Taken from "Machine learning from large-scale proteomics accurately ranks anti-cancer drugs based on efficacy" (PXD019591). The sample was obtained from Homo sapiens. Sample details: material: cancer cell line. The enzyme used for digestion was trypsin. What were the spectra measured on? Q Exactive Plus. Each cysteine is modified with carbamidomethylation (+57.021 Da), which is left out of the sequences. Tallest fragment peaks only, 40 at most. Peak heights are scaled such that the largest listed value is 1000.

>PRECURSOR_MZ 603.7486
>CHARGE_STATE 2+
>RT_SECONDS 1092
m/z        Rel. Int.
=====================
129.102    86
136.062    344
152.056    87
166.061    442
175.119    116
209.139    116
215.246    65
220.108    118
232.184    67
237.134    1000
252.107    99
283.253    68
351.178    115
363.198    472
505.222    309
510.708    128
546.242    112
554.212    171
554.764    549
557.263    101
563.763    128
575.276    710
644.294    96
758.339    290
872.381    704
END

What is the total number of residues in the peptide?
10 residues in total.

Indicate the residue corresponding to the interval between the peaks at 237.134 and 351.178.
The match is asparagine (N): gap 114.044, residue mass 114.043.

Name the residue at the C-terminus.
Arginine, i.e. R.

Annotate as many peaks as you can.
175.12 (y1); 209.14 (a2); 237.13 (b2); 252.11 (int. HN); 351.18 (b3); 363.20 (y3); 505.22 (y9-H3PO4++); 554.21 (y9++); 554.76 (precursor-H3PO4++); 557.26 (y5-H2O); 575.28 (y5); 644.29 (y6-H3PO4); 758.34 (y7-H3PO4); 872.38 (y8-H3PO4)

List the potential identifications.
  VHNNS[Phospho]PDTSR | secure

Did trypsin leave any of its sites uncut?
No site was missed.

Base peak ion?
The m/z 237.134 peak is b2, meaning the first 2 residues (VH), charge 1+.

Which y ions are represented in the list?
y1, y3, y5 and y9.